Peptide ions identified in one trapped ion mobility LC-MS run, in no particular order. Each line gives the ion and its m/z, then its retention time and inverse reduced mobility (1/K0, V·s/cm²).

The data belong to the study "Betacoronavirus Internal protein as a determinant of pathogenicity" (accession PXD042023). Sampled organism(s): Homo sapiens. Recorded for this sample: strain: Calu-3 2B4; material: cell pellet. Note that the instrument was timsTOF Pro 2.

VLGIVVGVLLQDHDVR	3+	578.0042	47.0	0.895
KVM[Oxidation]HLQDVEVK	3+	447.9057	37.3	0.743
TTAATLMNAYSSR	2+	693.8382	29.8	1.000
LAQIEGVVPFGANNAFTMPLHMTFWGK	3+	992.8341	53.9	1.075
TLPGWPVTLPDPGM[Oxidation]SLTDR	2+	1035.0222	49.4	1.206
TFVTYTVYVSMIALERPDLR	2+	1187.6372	52.4	1.417
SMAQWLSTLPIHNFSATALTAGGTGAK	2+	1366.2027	50.9	1.419
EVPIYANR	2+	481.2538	20.2	0.830
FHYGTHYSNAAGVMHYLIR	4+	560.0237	34.1	0.896
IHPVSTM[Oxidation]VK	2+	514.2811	13.7	0.871
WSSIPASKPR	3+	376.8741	15.9	0.790
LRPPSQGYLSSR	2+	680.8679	20.2	0.968
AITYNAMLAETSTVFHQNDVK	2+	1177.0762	43.3	1.377
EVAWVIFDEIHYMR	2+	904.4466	49.3	1.194
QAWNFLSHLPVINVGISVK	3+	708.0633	51.7	0.966
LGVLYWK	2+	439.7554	38.1	0.785
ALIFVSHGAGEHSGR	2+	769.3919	17.6	1.044
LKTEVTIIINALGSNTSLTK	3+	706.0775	46.0	0.990
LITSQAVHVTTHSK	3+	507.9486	15.4	0.824
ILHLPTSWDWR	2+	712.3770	42.8	1.014
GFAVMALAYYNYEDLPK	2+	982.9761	50.7	1.303
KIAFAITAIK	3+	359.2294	32.9	0.710
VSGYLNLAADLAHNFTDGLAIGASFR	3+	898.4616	55.6	1.175
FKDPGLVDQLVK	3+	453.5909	35.6	0.796
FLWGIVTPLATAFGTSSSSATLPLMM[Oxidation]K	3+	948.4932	57.4	1.206
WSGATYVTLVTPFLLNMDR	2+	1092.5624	56.2	1.248
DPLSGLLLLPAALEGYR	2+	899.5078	58.2	1.110
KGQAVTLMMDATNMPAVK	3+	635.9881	37.6	0.869
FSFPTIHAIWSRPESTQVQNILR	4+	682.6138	46.2	0.940
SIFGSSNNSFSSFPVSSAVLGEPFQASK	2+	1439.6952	51.5	1.408
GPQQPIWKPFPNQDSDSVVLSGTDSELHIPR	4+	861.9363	43.5	1.062
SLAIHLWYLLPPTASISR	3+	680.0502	50.5	0.896
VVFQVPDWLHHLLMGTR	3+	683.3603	53.0	0.942
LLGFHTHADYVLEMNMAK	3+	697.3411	39.7	0.925
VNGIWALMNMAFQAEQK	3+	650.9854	55.2	0.912
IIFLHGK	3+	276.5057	20.6	0.690
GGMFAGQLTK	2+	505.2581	26.0	0.840
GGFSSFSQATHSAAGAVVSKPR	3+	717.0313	28.0	1.022
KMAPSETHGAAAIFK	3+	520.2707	18.4	0.844
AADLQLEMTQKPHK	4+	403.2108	19.1	0.722
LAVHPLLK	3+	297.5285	22.5	0.724
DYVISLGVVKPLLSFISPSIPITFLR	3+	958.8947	58.5	1.061
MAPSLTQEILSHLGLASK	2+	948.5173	50.5	1.254
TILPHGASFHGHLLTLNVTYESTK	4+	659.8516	37.2	0.925
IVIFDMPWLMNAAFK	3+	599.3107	57.1	0.871
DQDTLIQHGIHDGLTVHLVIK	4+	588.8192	40.3	0.865